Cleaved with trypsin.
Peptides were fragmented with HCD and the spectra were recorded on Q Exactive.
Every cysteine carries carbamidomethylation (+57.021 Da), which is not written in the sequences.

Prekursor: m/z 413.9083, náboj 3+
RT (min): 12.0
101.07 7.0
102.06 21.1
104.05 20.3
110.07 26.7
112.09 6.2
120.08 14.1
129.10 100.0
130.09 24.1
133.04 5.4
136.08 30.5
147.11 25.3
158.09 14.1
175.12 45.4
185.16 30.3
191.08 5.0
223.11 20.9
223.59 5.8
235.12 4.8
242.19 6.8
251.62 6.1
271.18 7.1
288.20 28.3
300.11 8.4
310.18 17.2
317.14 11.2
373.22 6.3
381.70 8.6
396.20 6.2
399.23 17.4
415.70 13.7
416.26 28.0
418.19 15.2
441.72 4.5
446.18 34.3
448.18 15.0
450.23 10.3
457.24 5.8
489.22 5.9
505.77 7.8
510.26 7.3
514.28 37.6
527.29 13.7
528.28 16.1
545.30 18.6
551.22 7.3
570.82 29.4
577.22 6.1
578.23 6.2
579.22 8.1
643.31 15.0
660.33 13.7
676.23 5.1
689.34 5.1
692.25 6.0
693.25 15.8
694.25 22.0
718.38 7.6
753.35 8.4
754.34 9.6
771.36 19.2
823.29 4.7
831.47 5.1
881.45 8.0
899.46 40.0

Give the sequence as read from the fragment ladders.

The neutral mass calculated from the precursor m/z 413.9083 and charge 3+ is 1238.703 Da.

y series, read from the C-terminus, starting from water plus a proton (19.018):
y1 147.11: +128.09 = K
y2 310.18: +163.07 = Y
y3 457.24: +147.06 = F
y4 528.28: +71.04 = A
y5 643.31: +115.03 = D
y6 771.36: +128.05 = Q
y7 899.46: +128.10 = K
Gap between the last y ion and the whole peptide (MH+): 340.25 = unidentified residues

What the steps support is [340.25 Da]KQDAFYK; they leave the rest open.

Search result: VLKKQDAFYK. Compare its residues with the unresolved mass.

Gap 340.25 -> VLK (340.247)
Peptide mass: 1238.702 Da (calculated).

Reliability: 0.99
What each peak is:
147.11  y1
310.18  y2
457.24  y3
528.28  y4
643.31  y5
771.36  y6
899.46  y7
450.23  y7^2
514.28  y8^2
570.82  y9^2
129.10  y1-18
130.09  y1-17
753.35  y6-18
754.34  y6-17
881.45  y7-18
441.72  y7-17^2
505.77  y8-17^2
185.16  a2
101.07  Imm-Q
120.08  Imm-F
136.08  Imm-Y
Apparently also in the isolation window: CREMDEQIR, charge 3, m/z 412.85; its peaks: y1 175.12, y2 288.20, b2 317.14, y3 416.26, b3 446.18, y4 545.30, b4 577.22, y5 660.33, b5 692.25